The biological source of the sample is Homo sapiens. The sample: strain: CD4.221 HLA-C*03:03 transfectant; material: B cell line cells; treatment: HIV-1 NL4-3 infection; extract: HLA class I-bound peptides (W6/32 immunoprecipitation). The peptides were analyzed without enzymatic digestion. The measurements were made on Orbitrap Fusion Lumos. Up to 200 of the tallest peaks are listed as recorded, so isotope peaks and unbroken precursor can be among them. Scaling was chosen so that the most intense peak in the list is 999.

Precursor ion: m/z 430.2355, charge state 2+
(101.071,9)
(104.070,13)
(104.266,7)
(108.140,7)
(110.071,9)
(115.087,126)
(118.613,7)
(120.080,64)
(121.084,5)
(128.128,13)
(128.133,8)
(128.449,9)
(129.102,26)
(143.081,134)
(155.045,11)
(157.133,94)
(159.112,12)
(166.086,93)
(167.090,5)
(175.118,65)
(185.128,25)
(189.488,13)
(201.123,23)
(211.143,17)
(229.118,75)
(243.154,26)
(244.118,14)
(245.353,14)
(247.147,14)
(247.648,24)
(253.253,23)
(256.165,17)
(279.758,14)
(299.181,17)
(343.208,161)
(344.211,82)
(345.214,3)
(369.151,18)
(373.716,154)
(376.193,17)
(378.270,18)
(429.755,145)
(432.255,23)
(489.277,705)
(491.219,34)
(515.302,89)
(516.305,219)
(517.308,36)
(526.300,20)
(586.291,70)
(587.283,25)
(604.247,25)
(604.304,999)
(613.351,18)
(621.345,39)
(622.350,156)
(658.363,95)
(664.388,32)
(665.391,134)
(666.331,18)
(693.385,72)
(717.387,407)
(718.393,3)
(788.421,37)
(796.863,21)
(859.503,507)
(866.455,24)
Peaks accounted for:
m/z 432.255: y4
m/z 489.277: y5 +G
m/z 604.304: y6 +D
m/z 717.387: y7 +L
m/z 788.421: y8 +A
m/z 143.081: b2 +AA
m/z 256.165: b3 +L
m/z 201.123: y2-H2O
m/z 586.291: y6-H2O
m/z 587.283: y6-NH3
m/z 115.087: a2
m/z 157.133: int(AL-CO)
m/z 185.128: int(AL)
m/z 229.118: int(LD)
m/z 718.393: y7 iso1
Sequence: AALDGGRSL, 99%
Intensity explained: 51%
Cleavages seen: 5 of 8
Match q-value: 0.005
Organism: Homo sapiens
Measured neutral mass: 858.456 Da
Residues whose order the peaks leave open: G6-L9